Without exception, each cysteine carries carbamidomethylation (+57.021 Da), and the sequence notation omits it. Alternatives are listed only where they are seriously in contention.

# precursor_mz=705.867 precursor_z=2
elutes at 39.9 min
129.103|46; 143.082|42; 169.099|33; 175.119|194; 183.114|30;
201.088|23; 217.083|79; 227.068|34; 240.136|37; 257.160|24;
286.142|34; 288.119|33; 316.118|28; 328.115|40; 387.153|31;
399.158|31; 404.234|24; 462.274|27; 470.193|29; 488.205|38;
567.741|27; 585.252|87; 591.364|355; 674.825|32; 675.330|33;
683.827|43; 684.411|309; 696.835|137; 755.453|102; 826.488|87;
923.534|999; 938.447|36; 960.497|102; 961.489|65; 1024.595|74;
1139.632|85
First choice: AAEDTPAAPAELVR
Probability: 0.99
Competing matches: none
Monoisotopic mass: 1409.7151 Da
Matched intensity: 68%
Bonds covered: 8 of 13
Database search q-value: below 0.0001
Source protein: Aldehyde dehydrogenase family protein (BruAb2_1016, F8WJS8)
Position in protein: 178-191
Species: Brucella abortus
Precursor neutral mass: 1409.719 Da
Residues the ladder does not order: P9-V13
Ion assignments:
| m/z | ion |
|---|---|
| 175.12 | y1 +R |
| 684.41 | y6 |
| 755.45 | y7 +A |
| 826.49 | y8 +A |
| 923.53 | y9 +P |
| 462.27 | y9²⁺ |
| 1024.60 | y10 +T |
| 1139.63 | y11 +D |
| 143.08 | b2 +AA |
| 387.15 | b4 +ED |
| 488.21 | b5 +T |
| 585.25 | b6 +P |
| 257.16 | y2-NH3 |
| 470.19 | b5-H2O |
| 169.10 | internal PA |
| 201.09 | internal AE |
| 217.08 | internal DT |
| 240.14 | internal PAA |
| 316.12 | internal AED |

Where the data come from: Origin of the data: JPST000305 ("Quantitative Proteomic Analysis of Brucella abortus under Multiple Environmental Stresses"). The sample analysed here came from Brucella abortus. Cells were washed, sonicated in lysis buffer, then proteins were reduced, alkylated and trypsin-digested in solution. Nano-LC C18, 195 min gradient, Q Exactive HF, data-dependent top-15 HCD, label-free quantification with Proteome Discoverer/SEQUEST. The sample: strain: 104-M; material: cells. Digestion: trypsin.